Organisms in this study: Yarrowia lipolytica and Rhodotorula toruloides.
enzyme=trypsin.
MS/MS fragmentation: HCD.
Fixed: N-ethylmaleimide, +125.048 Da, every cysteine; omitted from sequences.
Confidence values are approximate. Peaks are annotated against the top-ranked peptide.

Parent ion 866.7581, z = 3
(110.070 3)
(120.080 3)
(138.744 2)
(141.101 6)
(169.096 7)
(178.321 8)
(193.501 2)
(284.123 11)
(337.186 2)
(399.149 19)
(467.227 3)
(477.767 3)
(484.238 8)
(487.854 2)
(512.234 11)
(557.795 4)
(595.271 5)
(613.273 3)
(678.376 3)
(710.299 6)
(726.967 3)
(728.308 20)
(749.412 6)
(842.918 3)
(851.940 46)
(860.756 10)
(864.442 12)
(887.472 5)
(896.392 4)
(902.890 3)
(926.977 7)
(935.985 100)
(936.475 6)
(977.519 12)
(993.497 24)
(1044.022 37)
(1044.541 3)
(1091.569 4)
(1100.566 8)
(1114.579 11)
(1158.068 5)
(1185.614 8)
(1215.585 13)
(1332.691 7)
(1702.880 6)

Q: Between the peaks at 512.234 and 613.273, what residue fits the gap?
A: Between the peaks lies a gap of 101.039, matching threonine (T), for which the residue mass is 101.048.

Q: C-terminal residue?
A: Arginine (R)

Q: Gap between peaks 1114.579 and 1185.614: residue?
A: That is a gap of 71.035, so it matches alanine (A) (residue mass 71.037).

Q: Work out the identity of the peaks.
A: 935.985 y18++; 851.940 y16++; 1044.022 y20++; 993.497 y19++; 728.308 b7; 399.149 b4; 1215.585 y23++; 864.442 y8; 977.519 y9; 512.234 b5; 1114.579 y10; 284.123 b3; 860.756 p-H2O+++; 1185.614 y11; 1100.566 y21++; 484.238 a5; 169.096 b2; 1332.691 y12; 926.977 y18-H2O++; 1702.880 y16; 749.412 y7; 710.299 b7-H2O; 141.101 a2; 887.472 y17++; 595.271 b6-H2O; 1158.068 y22++; 896.392 b9; 1091.569 y21-H2O++; 557.795 y10++; 110.070 immonium H; 678.376 y6; 120.080 immonium F; 613.273 b6; 337.186 int. PAPA

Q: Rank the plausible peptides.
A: PADDLTDPAPATTFAHLDATTTLSR (99%)

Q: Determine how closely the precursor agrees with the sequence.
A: The calculated m/z comes out at 866.7609, for an error of -3.3 ppm.

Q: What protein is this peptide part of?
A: ATP synthase subunit beta (RHTO0S_15e02234g, A0A061BL56, Rhodotorula toruloides), residues 371 to 395 (not unique: other genes encoding it, 2).

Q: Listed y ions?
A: y6, y7, y8, y9, y10, y11, y12, y16, y17, y18, y19, y20, y21, y22 and y23.

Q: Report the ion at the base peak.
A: m/z 935.985 is assigned as y18++, that is, the last 18 residues (PAPATTFAHLDATTTLSR), charge 2+.